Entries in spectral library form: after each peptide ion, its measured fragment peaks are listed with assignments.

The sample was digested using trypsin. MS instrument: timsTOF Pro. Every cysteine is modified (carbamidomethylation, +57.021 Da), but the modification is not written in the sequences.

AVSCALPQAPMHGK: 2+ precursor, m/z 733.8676
265.0951 Th, 2
319.1012 Th, 4
327.1677 Th, 2
343.2353 Th, 3
355.2273 Th, 2
380.1533 Th, 2
390.1385 Th, 2
397.1488 Th, 2
398.2004 Th, 2
432.1889 Th, 3 [SCAL internal]
444.1918 Th, 2
458.2060 Th, 2
467.2695 Th, 3
473.7087 Th, 2
485.2215 Th, 5
486.2379 Th, 3
489.2109 Th, 9 [b5]
503.2253 Th, 5
503.2598 Th, 5
531.2552 Th, 2
551.2758 Th, 5
557.2689 Th, 3
560.7247 Th, 2
569.2833 Th, 26 [y5]
574.1578 Th, 2
574.3018 Th, 9 [a6]
583.2835 Th, 5
602.2929 Th, 7 [b6]
605.8030 Th, 3
611.7933 Th, 2
623.2624 Th, 2
624.8237 Th, 2
626.7998 Th, 2
628.3774 Th, 2
634.3053 Th, 2
640.3223 Th, 6 [y6]
649.3263 Th, 4
663.3126 Th, 5
670.3240 Th, 2
692.3459 Th, 3
695.2659 Th, 2
701.3651 Th, 8
716.3424 Th, 2
718.3529 Th, 2
719.3245 Th, 2
724.8028 Th, 2
724.8367 Th, 2
724.8620 Th, 3 [precursor-H2O^2]
724.8831 Th, 2
726.3298 Th, 2
728.3385 Th, 2
737.3418 Th, 2
768.3774 Th, 5 [y7]
775.3878 Th, 2
846.4199 Th, 6
865.4319 Th, 100 [y8]
898.4413 Th, 3 [b9]
953.3632 Th, 5
978.5168 Th, 13 [y9]
1049.5454 Th, 4 [y10]
1049.5840 Th, 3
1059.4796 Th, 2
1296.6113 Th, 11 [y12]
1466.7192 Th, 46 [precursor]
How sure: high, 99%

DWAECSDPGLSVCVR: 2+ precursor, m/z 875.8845
274.1173 Th, 7 [a2]
302.1113 Th, 4 [b2]
303.1079 Th, 3
345.0828 Th, 2 [CSD-H2O internal]
361.1151 Th, 4 [AEC internal]
363.0934 Th, 6 [CSD internal]
373.1473 Th, 6 [b3]
434.2139 Th, 13 [y3]
492.1341 Th, 4
502.1918 Th, 10 [b4]
519.2197 Th, 3
520.2393 Th, 2
533.2822 Th, 10 [y4]
533.3040 Th, 2
563.1735 Th, 7
590.2883 Th, 3
600.2778 Th, 3
620.3186 Th, 23 [y5]
626.2869 Th, 3
662.2204 Th, 7 [b5]
672.3190 Th, 3
679.3259 Th, 3
697.3280 Th, 4
700.3566 Th, 2
721.8210 Th, 2
729.3379 Th, 3
730.3018 Th, 2
744.8199 Th, 2
747.3543 Th, 2
749.2497 Th, 5 [b6]
773.8634 Th, 2
790.4246 Th, 4 [y7]
791.4188 Th, 4
797.8887 Th, 3
846.2711 Th, 3 [b7-H2O]
858.3807 Th, 4
864.2832 Th, 11 [b7]
866.3934 Th, 3
887.4736 Th, 100 [y8]
907.3914 Th, 3
996.9118 Th, 4
1002.5070 Th, 18 [y9]
1017.4827 Th, 2
1045.4686 Th, 6
1062.5145 Th, 2
1089.5336 Th, 16 [y10]
1099.5342 Th, 3
1132.4979 Th, 3
1249.5643 Th, 21 [y11]
1343.6284 Th, 3
1378.6093 Th, 9 [y12]
1431.6442 Th, 5 [y13-H2O]
1449.6359 Th, 22 [y13]
1623.7223 Th, 5
1635.7295 Th, 4 [y14]
1687.6794 Th, 3
1732.7058 Th, 6
1732.7567 Th, 8
1734.8165 Th, 3
1749.8691 Th, 6
1751.7743 Th, 13
1801.8198 Th, 3
2105.8774 Th, 6
2391.0132 Th, 4
How sure: high, 99%

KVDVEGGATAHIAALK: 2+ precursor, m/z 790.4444
243.1307 Th, 3
315.2153 Th, 5
326.1686 Th, 3 [b3-NH3]
340.1964 Th, 4
354.1943 Th, 3
383.1752 Th, 4
397.2427 Th, 4
402.2665 Th, 11 [y4]
414.2750 Th, 17
424.2505 Th, 3 [b4-H2O]
424.3573 Th, 4
442.2669 Th, 3 [b4]
501.7527 Th, 4
533.2670 Th, 8 [b11^2]
544.3228 Th, 8
571.3068 Th, 15 [b5]
589.8151 Th, 5 [b12^2]
602.2984 Th, 6
604.3080 Th, 4
616.8260 Th, 3 [b13-NH3^2]
619.3442 Th, 5 [y13^2]
625.8330 Th, 5
629.3501 Th, 5
634.8420 Th, 4
652.4112 Th, 4 [y6]
660.8462 Th, 17 [b14^2]
677.3619 Th, 6
679.3579 Th, 3
688.7100 Th, 3
703.3929 Th, 4
723.3703 Th, 3
723.4548 Th, 2 [y7]
726.3976 Th, 3 [y15^2]
741.8726 Th, 6
756.3961 Th, 4 [b8]
760.4094 Th, 4
780.6660 Th, 7
782.4352 Th, 6
784.4264 Th, 7
788.0768 Th, 3
788.4163 Th, 6
794.1944 Th, 5
807.4017 Th, 5
824.4877 Th, 6 [y8]
838.3864 Th, 5
862.4494 Th, 6
887.1261 Th, 7
891.4670 Th, 18
895.5230 Th, 4 [y9]
910.9750 Th, 5
914.9940 Th, 4
915.4739 Th, 5
953.5942 Th, 3
964.5219 Th, 2
1002.2025 Th, 4
1009.5723 Th, 4 [y11]
1010.5899 Th, 14
1037.5275 Th, 3
1039.8961 Th, 4
1066.5288 Th, 5
1138.6121 Th, 6 [y12]
1192.5903 Th, 3
1321.6849 Th, 26
1579.8767 Th, 100 [precursor]
How sure: high, 99%